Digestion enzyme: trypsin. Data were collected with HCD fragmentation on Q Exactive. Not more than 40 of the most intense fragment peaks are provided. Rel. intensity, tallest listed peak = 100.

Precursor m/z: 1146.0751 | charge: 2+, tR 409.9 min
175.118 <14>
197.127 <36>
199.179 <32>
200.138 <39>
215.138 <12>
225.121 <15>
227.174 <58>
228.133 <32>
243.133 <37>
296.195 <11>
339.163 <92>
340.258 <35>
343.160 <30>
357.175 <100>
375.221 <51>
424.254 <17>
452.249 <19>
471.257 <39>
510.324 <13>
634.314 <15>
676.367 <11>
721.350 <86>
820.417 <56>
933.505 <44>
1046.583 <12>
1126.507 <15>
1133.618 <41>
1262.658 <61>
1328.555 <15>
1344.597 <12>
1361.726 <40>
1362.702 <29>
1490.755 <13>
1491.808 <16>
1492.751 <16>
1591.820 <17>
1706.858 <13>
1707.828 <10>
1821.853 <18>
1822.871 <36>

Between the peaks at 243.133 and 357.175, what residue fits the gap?
The gap comes to 114.042. The residue that fits is asparagine (N), residue mass 114.043.

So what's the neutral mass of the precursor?
2290.136 Da, where the mass equals 2 times (m/z − 1.00728).

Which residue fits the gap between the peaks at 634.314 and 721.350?
Spacing 87.036 -> serine (S), residue mass 87.032.

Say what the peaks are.
375.221: y3, 634.314: y5, 721.350: y6, 820.417: y7, 933.505: y8, 1046.583: y9, 1133.618: y10, 1262.658: y11, 1361.726: y12, 1490.755: y13, 1591.820: y14, 1706.858: y15, 1821.853: y16, 243.133: b2, 357.175: b3, 225.121: b2-H2O, 339.163: b3-H2O, 452.249: b4-H2O, 215.138: a2, 199.179: internal LL-CO, 200.138: internal LN-CO, 227.174: internal LL, 228.133: internal LN, 343.160: internal NID, 1822.871: y16 isotope

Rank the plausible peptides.
ELNIDDTEVESLLVSC[Carbamidomethyl]VLDK
Estimated confidence: confident, 99%